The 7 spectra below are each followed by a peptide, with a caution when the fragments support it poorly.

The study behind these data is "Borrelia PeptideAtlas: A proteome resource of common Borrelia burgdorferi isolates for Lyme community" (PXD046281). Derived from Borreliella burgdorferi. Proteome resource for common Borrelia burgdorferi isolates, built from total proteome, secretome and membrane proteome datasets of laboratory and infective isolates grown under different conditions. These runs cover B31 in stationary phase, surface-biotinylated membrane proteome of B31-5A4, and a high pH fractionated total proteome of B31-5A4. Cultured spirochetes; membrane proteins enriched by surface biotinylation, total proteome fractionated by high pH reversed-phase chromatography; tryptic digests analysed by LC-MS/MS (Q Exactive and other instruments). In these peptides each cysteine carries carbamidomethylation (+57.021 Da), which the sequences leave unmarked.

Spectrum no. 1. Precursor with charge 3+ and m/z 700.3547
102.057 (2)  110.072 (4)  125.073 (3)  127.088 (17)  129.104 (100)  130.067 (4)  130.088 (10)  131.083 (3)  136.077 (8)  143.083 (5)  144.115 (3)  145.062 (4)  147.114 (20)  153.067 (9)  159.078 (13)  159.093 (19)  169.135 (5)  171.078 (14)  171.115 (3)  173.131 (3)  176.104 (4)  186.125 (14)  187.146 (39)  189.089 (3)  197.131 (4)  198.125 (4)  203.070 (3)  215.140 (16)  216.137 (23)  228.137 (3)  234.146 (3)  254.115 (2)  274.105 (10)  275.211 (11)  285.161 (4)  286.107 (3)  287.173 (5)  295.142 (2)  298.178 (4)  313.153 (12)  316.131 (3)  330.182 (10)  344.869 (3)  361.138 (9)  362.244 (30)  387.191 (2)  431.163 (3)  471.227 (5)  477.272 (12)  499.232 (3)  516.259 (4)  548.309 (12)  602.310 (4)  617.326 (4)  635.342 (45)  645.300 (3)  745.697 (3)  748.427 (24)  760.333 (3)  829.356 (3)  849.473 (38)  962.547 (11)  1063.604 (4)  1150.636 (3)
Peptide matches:
  [Acetyl]-TGKWEDSTSTLTISADSKK via the M+2 peak	secure
Assigned peaks:
| m/z | ion |
|---|---|
| 102.057 | E immonium |
| 129.104 | y1-18 |
| 130.088 | y1-17 |
| 147.114 | y1 |
| 159.093 | W immonium |
| 274.105 | internal-SAD |
| 275.211 | y2 |
| 361.138 | internal-SADS |
| 362.244 | y3 |
| 387.191 | internal-ISAD |
| 431.163 | internal-WED |
| 477.272 | y4 |
| 548.309 | y5 |
| 617.326 | y6-18 |
| 635.342 | y6 |
| 748.427 | y7 |
| 849.473 | y8 |
| 1063.604 | y10 |
| 1150.636 | y11 |

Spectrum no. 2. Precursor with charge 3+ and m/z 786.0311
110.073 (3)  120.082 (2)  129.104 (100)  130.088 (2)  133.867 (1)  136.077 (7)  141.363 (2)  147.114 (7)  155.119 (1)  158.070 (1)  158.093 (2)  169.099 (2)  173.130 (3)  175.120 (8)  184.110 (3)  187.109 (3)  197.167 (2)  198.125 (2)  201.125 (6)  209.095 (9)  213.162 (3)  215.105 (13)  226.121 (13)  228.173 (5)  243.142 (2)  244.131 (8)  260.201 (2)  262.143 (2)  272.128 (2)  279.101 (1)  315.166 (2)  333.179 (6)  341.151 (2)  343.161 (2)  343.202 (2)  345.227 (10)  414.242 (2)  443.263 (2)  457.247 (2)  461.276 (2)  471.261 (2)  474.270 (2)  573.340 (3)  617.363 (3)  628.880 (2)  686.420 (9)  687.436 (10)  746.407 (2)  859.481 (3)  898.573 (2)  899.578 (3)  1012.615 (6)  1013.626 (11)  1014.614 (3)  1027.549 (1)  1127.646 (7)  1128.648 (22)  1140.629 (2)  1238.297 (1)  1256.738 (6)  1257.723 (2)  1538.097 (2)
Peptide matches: no reliable match

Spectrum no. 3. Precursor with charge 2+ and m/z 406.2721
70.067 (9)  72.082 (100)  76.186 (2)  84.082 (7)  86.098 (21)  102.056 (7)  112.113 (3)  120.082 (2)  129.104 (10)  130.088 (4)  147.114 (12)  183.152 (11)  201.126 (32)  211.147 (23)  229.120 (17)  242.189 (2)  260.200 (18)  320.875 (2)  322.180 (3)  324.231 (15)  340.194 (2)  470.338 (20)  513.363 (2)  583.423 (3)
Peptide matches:
  IPIILN[Deamidated]K	probable
  IPIILNK via the M+1 peak	outside chance
Assigned peaks, assuming the first:
| m/z | ion |
|---|---|
| 70.067 | P immonium |
| 84.082 | K-17 immonium |
| 86.098 | L/I immonium |
| 129.104 | y1-18 |
| 130.088 | y1-17 |
| 147.114 | y1 |
| 183.152 | a2 |
| 211.147 | b2 |
| 324.231 | b3 |

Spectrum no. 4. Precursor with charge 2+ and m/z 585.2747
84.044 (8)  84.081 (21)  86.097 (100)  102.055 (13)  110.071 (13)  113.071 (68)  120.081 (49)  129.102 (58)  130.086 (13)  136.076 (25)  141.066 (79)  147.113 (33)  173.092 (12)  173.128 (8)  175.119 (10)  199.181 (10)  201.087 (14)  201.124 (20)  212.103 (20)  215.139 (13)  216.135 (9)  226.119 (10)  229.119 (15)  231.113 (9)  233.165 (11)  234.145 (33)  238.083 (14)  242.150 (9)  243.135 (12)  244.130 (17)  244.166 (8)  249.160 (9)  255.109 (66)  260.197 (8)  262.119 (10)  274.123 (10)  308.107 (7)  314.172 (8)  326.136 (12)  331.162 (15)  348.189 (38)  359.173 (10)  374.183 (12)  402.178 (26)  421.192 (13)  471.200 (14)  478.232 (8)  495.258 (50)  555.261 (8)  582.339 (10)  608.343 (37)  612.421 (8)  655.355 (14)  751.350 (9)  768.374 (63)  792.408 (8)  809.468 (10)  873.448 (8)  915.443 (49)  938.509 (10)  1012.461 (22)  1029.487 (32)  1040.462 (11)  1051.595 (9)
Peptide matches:
  [Acetyl]-PN[Deamidated]FCLFNSK	uncertain
  [Acetyl]-PNFCLFNSK via the M+1 peak	outside chance
Assigned peaks, assuming the first:
| m/z | ion |
|---|---|
| 84.081 | K-17 immonium |
| 86.097 | L/I immonium |
| 120.081 | F immonium |
| 129.102 | y1-18 |
| 130.086 | y1-17 |
| 147.113 | y1 |
| 216.135 | y2-18 |
| 234.145 | y2 |
| 262.119 | internal-FN |
| 274.123 | internal-CL |
| 308.107 | internal-FC |
| 331.162 | y3-17 |
| 348.189 | y3 |
| 421.192 | internal-FCL |
| 478.232 | y4-17 |
| 495.258 | y4 |
| 608.343 | y5 |
| 751.350 | y6-17 |
| 768.374 | y6 |
| 915.443 | y7 |
| 1012.461 | y8-18 |

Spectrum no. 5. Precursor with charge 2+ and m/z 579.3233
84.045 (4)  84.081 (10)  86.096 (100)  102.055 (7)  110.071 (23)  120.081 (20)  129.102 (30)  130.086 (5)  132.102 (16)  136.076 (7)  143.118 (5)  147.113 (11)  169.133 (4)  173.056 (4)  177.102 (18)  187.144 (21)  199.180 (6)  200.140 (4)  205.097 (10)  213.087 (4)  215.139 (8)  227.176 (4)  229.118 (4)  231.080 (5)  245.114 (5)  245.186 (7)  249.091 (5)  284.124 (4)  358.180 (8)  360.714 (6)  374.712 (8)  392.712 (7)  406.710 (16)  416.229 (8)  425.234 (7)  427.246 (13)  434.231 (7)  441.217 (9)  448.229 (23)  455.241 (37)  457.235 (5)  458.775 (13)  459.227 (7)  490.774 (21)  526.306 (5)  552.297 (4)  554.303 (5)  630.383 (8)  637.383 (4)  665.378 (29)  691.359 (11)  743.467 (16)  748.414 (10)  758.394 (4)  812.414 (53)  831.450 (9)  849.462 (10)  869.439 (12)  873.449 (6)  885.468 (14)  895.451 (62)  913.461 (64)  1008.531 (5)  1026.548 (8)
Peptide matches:
  GFLHPIM[Oxidation]TIL	secure
Assigned peaks:
| m/z | ion |
|---|---|
| 86.096 | L/I immonium |
| 110.071 | H immonium |
| 120.081 | F immonium |
| 132.102 | y1 |
| 177.102 | a2 |
| 187.144 | internal-TI-28 |
| 205.097 | b2 |
| 215.139 | internal-TI |
| 227.176 | y2-18 |
| 231.080 | internal-M[Oxidation]T-18 |
| 245.186 | y2 |
| 249.091 | internal-M[Oxidation]T |
| 358.180 | internal-PIM[Oxidation] |
| 406.710 | b7^2 |
| 427.246 | a4 |
| 448.229 | b8-18^2 |
| 455.241 | b4 |
| 457.235 | b8^2 |
| 459.227 | internal-PIM[Oxidation]T |
| 552.297 | b5 |
| 637.383 | a6 |
| 665.378 | b6 |
| 748.414 | b7-64 |
| 812.414 | b7 |
| 849.462 | b8-64 |
| 885.468 | a8 |
| 895.451 | b8-18 |
| 913.461 | b8 |
| 1008.531 | b9-18 |
| 1026.548 | b9 |

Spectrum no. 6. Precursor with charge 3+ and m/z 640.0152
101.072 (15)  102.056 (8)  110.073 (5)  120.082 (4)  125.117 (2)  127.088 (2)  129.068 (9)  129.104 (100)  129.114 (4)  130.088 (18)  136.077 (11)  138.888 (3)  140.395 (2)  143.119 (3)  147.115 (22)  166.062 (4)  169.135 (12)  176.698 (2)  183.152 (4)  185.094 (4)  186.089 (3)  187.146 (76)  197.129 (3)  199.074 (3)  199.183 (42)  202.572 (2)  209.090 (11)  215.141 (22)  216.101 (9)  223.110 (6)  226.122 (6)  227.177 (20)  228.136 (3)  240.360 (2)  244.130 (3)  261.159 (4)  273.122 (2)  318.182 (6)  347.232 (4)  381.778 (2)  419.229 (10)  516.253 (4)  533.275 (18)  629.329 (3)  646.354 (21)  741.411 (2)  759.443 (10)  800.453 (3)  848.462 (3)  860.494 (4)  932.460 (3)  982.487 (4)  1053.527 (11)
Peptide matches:
  [Acetyl]-TIKVDKDNTTIINTGNK via the M+1 peak	uncertain
  [Acetyl]-TIKVDKDN[Deamidated]TTIINTGNK	outside chance
Assigned peaks, assuming the first:
| m/z | ion |
|---|---|
| 129.104 | y1-18 |
| 130.088 | y1-17 |
| 147.115 | y1 |
| 244.130 | y2-17 |
| 261.159 | y2 |
| 273.122 | internal-NTG |
| 318.182 | y3 |
| 419.229 | y4 |
| 516.253 | y5-17 |
| 533.275 | y5 |
| 629.329 | y6-17 |
| 646.354 | y6 |
| 759.443 | y7 |
| 800.453 | b14^2 |
| 860.494 | y8 |

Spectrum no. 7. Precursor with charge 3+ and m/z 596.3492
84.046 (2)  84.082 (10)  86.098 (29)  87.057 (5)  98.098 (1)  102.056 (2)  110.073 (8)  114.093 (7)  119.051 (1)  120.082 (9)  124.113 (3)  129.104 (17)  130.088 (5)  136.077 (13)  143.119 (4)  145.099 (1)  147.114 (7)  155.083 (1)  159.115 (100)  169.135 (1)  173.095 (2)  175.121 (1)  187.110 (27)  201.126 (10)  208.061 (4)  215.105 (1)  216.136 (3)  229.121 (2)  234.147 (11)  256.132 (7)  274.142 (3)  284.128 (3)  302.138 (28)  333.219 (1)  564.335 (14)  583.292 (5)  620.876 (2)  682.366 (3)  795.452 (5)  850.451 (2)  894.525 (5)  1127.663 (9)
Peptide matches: unassigned